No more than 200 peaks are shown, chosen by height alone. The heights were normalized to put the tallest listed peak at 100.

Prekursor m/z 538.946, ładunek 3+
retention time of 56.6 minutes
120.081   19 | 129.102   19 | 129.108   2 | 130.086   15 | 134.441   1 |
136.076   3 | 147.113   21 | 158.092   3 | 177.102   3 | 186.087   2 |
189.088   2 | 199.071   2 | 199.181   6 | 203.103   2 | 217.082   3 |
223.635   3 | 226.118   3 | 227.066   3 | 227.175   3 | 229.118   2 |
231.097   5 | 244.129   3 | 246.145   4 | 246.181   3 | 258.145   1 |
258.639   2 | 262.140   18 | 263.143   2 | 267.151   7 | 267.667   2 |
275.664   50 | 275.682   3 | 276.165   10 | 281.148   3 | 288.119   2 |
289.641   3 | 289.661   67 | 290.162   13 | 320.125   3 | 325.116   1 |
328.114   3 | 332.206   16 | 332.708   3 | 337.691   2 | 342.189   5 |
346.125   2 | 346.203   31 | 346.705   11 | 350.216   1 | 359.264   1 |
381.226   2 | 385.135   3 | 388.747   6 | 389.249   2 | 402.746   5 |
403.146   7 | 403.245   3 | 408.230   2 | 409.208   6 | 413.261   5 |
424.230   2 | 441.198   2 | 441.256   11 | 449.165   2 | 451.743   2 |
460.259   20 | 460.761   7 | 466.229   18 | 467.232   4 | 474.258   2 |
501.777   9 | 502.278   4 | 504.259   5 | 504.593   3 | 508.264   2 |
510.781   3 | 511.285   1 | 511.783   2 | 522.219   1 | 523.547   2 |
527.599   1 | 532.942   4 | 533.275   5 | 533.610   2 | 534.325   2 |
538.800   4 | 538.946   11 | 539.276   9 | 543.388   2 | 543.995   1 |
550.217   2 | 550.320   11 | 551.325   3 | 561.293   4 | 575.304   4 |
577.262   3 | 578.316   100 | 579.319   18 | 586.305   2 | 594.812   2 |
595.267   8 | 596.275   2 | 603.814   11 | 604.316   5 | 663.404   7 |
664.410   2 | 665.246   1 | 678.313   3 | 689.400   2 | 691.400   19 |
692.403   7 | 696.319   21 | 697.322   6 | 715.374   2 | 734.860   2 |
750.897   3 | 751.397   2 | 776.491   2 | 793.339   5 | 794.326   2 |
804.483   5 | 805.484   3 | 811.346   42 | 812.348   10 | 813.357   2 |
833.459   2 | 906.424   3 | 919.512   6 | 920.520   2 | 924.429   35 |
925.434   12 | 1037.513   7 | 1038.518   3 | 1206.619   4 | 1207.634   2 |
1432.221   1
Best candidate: NARVHLLDTEGFDK
Confidence: high
Other possibilities: none in contention
PTMs: none | Molecular formula: C70H111N21O23 | Theoretical neutral mass: 1613.8162 Da | Share of listed intensity explained: 82% | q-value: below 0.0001 | Protein: Nucleolar GTP-binding protein 2 (LOC113501444, A0A7E5WCK4)
Peak labels: 578.32: b5, 289.66: b5++, 811.35: y7, 924.43: y8, 346.20: b6++, 696.32: y6, 147.11: y1, 460.26: b8++, 691.40: b6, 120.08: imm F, 129.10: y1-H2O, 262.14: y2, 466.23: y4, 579.32: b5 isotope, 130.09: y1-NH3, 290.16: b5++ isotope, 925.43: y8 isotope, 603.81: b11++, 550.32: a5, 441.26: b4, 538.95: prec+++, 346.71: b6++ isotope, 812.35: y7 isotope, 539.28: prec+++ isotope, 501.78: b9-H2O++, 595.27: y5, 1037.51: y9, 663.40: a6, 403.15: int. DTEG, 460.76: b8++ isotope, 692.40: b6 isotope, 697.32: y6 isotope, 919.51: b8, 409.21: y3, 199.18: int. LL-CO, 402.75: b7++, 533.28: prec-NH3+++, 604.32: b11++ isotope, 342.19: b3, 793.34: y7-H2O, 804.48: b7, 231.10: int. TE, 413.26: a4, 561.29: b5-NH3, 575.30: b10++, 502.28: b9-H2O++ isotope, 1206.62: b11, 467.23: y4 isotope, 532.94: prec-H2O+++, 281.15: b5-NH3++, 328.11: int. DTE-H2O, 244.13: y2-H2O, 217.08: int. DT, 227.18: int. LL, 906.42: y8-H2O, 805.48: b7 isotope, 1038.52: y9 isotope, 678.31: y6-H2O, 158.09: a2, 551.33: a5 isotope, 577.26: y5-H2O, 510.78: b9++, 320.13: int. GFD, 403.25: b7++ isotope, 750.90: y13++, 449.17: int. EGFD, 664.41: a6 isotope, 451.74: b8-NH3++, 533.61: prec-NH3+++ isotope, 794.33: y7-NH3, 288.12: int. TEG, 199.07: int. DT-H2O, 346.13: int. DTE, 715.37: y12++, 203.10: int. TE-CO, 751.40: y13++ isotope, 776.49: a7, 189.09: int. DT-CO, 596.28: y5 isotope, 813.36: y7 2nd isotope, 424.23: b4-NH3, 263.14: y2 isotope, 337.69: b6-NH3++, 734.86: b13++, 229.12: int. LD, 920.52: b8 isotope, 594.81: b11-H2O++, 186.09: b2, 511.29: b9++ isotope, 350.22: int. VHL

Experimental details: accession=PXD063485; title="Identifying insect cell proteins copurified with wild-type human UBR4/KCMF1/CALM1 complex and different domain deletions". Sample: Trichoplusia ni. Recorded for this sample: strain: High Five cells; material: purified recombinant human UBR4/KCMF1/CALM1 complex with copurified insect proteins; extract: HisTrap affinity and size-exclusion purification. Enzyme: trypsin. Precursors were fragmented using HCD; instrument: Orbitrap Exploris 480.